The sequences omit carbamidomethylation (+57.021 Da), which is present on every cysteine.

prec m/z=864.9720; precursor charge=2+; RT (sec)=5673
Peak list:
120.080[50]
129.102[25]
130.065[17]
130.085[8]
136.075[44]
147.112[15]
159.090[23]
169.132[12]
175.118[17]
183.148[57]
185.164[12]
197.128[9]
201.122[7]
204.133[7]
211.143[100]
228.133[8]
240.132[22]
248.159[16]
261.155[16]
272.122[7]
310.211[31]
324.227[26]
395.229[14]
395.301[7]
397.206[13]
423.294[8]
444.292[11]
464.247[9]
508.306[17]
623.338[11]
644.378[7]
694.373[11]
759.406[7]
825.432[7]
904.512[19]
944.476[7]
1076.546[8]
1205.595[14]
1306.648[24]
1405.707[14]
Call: IPLVTGDEPIADIFTK
How sure: almost certain, 99%
Alternatives: none
Error: -3.0 ppm; Backbone bonds with an ion: 11 of 15; Observed mass: 1727.929 Da; Residues whose order the peaks leave open: I1-P2, G6-E8, P9-I10
Interpreted peaks: immonium F (120.08), y1-H2O (129.10), y1-NH3 (130.09), y1 (147.11), a2 (183.15), internal-VT (201.12), b2 (211.14), y2 (248.16), internal-PLV (310.21), b3 (324.23), y3 (395.23), a4 (395.30), internal-PIAD (397.21), b4 (423.29), y4 (508.31), y5 (623.34), y6 (694.37), b8 (825.43), y8 (904.51), y11 (1205.60), y12 (1306.65), y13 (1405.71)

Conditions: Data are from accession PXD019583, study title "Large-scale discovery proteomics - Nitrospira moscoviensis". Taxon: Nitrospira moscoviensis. Conditions of this sample: run type: fraction series; strain: M-1; genome: NZ_CP011801.1; material: cells; medium: NOB mineral salts medium with nitrite; setting: membrane bioreactor, steady state; extract: soluble protein fraction, high pH reversed-phase fractionated; fraction: high pH fraction 6. The protease here was trypsin. Analysis was carried out on Q Exactive.